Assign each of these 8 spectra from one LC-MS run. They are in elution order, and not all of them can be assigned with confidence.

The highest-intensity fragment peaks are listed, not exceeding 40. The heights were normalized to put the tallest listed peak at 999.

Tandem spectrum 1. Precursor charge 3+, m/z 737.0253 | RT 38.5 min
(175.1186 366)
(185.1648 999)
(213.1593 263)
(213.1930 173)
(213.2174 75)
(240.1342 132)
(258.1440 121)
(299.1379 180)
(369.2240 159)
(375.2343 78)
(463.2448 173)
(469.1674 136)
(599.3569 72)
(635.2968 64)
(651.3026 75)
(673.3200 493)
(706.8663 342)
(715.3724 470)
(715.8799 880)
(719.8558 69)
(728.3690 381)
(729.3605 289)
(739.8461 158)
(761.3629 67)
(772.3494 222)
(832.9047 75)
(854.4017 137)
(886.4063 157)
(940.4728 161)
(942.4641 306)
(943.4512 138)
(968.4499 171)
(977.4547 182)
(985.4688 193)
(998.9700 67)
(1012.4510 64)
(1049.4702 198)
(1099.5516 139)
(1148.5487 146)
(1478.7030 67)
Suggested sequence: none found
Measured neutral mass: 2208.054 Da

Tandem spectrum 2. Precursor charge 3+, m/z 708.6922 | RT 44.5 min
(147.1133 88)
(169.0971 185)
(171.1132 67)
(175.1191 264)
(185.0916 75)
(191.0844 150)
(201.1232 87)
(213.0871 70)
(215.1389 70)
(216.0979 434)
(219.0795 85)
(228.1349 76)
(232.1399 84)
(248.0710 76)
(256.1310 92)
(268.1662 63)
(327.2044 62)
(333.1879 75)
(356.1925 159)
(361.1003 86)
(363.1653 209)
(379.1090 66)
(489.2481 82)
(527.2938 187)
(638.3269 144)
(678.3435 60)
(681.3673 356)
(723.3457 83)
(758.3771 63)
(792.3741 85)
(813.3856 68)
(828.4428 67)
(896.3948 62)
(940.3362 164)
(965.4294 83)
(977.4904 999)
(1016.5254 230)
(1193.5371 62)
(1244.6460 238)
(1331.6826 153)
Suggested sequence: TNFAVLM[+15.9949]SPAVPTTAHAHSR (0.90)
Modified residues: oxidation on M7
Molecular formula: C92H146N28O28S
Mass error: -1.6 ppm
Bond coverage: 7 of 19
Measured neutral mass: 2123.055 Da
Specificity: one end was not made by the enzyme
Assigned peaks: 175.1191 [y1], 678.3435 [y6], 489.2481 [y9^2], 1331.6826 [y13], 216.0979 [b2], 363.1653 [b3], 1244.6460 [b12], 169.0971 [internal PA], 171.1132 [internal AV], 185.0916 [internal SP], 256.1310 [internal SPA], 268.1662 [internal PAV]

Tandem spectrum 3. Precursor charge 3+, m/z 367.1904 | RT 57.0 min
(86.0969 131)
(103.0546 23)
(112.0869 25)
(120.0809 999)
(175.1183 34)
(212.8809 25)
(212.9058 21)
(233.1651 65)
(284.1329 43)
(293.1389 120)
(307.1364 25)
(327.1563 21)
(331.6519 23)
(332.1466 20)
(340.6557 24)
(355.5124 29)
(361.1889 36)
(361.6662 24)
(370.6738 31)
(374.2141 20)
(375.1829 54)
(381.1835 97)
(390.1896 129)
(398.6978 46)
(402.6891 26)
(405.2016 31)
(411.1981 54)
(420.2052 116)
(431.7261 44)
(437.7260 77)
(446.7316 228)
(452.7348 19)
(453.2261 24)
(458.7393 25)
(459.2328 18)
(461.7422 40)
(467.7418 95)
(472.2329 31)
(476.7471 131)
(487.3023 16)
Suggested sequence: no reliable match
Measured neutral mass: 1098.549 Da

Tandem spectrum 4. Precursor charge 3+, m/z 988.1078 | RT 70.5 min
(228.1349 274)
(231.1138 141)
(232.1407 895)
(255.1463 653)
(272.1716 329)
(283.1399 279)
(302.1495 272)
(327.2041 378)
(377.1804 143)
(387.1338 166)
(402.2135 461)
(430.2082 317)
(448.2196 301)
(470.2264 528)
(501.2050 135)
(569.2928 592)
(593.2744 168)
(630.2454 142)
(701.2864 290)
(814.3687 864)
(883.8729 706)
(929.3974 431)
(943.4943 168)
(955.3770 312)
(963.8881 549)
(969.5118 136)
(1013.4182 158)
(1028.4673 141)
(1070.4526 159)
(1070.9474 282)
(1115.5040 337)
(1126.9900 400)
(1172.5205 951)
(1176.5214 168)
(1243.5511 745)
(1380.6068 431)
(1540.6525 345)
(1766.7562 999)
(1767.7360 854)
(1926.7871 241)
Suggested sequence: GAFTAYVINVC[+57.0215]PEC[+57.0215]HAGSVDLAEN[-17.0265]GDGR (0.70)
Measured neutral mass: 2961.302 Da
Assigned peaks: 232.1407 [y2], 501.2050 [y5], 630.2454 [y6], 701.2864 [y7], 814.3687 [y8], 929.3974 [y9], 1028.4673 [y10], 1115.5040 [y11], 1172.5205 [y12], 1243.5511 [y13], 1380.6068 [y14], 1540.6525 [y15], 1766.7562 [y17], 883.8729 [y17^2], 1926.7871 [y18], 963.8881 [y18^2], 1013.4182 [y19^2], 1070.4526 [y20^2], 1126.9900 [y21^2], 1176.5214 [y22^2], 377.1804 [b4], 448.2196 [b5], 955.3770 [y18-17^2], 430.2082 [b5-18], 593.2744 [b6-18], 228.1349 [internal IN], 327.2041 [internal VIN], 387.1338 [internal C[+57.0215]PE], 1070.9474 [y20^2+i]

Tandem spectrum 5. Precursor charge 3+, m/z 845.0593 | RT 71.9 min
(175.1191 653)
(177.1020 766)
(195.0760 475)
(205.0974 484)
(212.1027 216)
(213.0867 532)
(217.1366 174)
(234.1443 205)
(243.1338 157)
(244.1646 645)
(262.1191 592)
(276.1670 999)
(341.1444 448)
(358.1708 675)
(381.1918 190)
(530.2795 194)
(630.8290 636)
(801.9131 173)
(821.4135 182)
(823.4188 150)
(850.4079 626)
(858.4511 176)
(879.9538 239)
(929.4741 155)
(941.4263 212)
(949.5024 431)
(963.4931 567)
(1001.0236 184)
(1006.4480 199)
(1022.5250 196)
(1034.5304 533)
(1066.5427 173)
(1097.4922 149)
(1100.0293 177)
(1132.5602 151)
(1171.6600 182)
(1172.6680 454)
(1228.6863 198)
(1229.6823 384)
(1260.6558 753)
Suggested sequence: GFGFIEFDDEDPVDKC[+57.0215]NLMRK as its M+1 isotope (0.90)
Modified residues: carbamidomethylation on C16
Molecular formula: C111H166N28O36S2
Bond coverage: 6 of 20
Measured neutral mass: 2532.156 Da (M+1 peak)
Assigned peaks: 821.4135 [y6], 949.5024 [y7], 1260.6558 [y10], 630.8290 [y10^2], 941.4263 [y15^2], 205.0974 [b2], 262.1191 [b3], 177.1020 [a2]

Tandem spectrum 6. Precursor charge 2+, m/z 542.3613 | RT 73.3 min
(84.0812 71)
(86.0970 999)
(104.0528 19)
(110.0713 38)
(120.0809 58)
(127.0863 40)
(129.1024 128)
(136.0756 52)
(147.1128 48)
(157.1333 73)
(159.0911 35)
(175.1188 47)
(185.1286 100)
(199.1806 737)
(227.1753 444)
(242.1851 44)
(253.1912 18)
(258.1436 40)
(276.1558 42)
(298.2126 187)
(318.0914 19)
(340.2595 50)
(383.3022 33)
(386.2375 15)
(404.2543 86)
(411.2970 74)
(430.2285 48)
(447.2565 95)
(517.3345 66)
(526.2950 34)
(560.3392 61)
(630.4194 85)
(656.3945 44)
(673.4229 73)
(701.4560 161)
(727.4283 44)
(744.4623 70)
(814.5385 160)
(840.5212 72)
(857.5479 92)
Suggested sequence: LLLALIK[+43.0058]EK (0.90)
Modified residues: carbamylation on K7
Molecular formula: C51H94N12O13
Mass error: +1.6 ppm
Bond coverage: 7 of 8
Measured neutral mass: 1082.708 Da
Assigned peaks: 147.1128 [y1], 276.1558 [y2], 447.2565 [y3], 560.3392 [y4], 673.4229 [y5], 744.4623 [y6], 857.5479 [y7], 227.1753 [b2], 340.2595 [b3], 411.2970 [b4], 129.1024 [y1-18], 258.1436 [y2-18], 430.2285 [y3-17], 656.3945 [y5-17], 727.4283 [y6-17], 840.5212 [y7-17], 199.1806 [a2], 383.3022 [a4], 157.1333 [internal LA-28], 185.1286 [internal LA], 298.2126 [internal LLA], 84.0812 [imm K-17], 86.0970 [imm L/I]

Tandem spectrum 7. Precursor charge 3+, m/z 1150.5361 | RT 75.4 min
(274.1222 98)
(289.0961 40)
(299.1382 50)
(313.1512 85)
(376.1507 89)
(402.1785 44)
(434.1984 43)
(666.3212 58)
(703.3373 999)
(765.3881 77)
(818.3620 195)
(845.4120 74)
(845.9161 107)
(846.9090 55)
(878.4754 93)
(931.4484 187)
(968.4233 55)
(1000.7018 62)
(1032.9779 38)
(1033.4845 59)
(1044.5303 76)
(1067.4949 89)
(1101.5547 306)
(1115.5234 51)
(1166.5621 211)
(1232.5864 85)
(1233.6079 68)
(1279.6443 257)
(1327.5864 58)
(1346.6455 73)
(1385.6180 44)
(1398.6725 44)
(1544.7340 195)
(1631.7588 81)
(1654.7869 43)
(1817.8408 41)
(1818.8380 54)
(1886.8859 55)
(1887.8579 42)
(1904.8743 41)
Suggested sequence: IC[+57.0215]QPSSGTHVVLPDYYSPTNMGLLDPATSDGR as its M+1 isotope (0.90)
Modified residues: carbamidomethylation on C2
Molecular formula: C148H230N40O51S2
Bond coverage: 17 of 31
Measured neutral mass: 3448.586 Da (M+1 peak)
Assigned peaks: 434.1984 [y4], 703.3373 [y7], 818.3620 [y8], 931.4484 [y9], 1044.5303 [y10], 1101.5547 [y11], 1232.5864 [y12], 1346.6455 [y13], 1544.7340 [y15], 1631.7588 [y16], 274.1222 [b2], 402.1785 [b3], 968.4233 [b9], 1067.4949 [b10], 1166.5621 [b11], 1279.6443 [b12], 1654.7869 [b15], 1817.8408 [b16], 1904.8743 [b17], 1886.8859 [b17-18], 1887.8579 [b17-17], 289.0961 [internal C[+57.0215]Q], 313.1512 [internal QPS], 376.1507 [internal PDY], 1818.8380 [b16+i]

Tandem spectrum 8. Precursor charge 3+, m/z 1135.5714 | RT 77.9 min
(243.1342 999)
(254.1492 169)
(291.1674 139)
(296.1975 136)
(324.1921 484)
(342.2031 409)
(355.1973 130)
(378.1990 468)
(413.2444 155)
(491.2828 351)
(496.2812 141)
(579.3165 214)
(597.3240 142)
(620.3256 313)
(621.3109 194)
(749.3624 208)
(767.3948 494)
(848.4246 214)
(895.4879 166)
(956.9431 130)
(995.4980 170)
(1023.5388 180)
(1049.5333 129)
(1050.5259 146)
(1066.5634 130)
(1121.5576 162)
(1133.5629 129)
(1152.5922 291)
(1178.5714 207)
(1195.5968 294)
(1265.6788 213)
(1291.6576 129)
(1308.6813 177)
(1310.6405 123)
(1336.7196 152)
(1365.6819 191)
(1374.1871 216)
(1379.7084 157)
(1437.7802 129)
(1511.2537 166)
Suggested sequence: no confident match
Measured neutral mass: 3403.692 Da

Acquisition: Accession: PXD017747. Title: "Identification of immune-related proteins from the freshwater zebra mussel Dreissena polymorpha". Sample: Dreissena polymorpha. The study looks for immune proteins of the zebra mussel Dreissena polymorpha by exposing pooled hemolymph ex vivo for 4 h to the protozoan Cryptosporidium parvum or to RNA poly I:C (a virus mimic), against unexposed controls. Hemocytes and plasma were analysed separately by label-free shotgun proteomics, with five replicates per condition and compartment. Protease: trypsin. The experiment used Q Exactive HF as its mass spectrometer.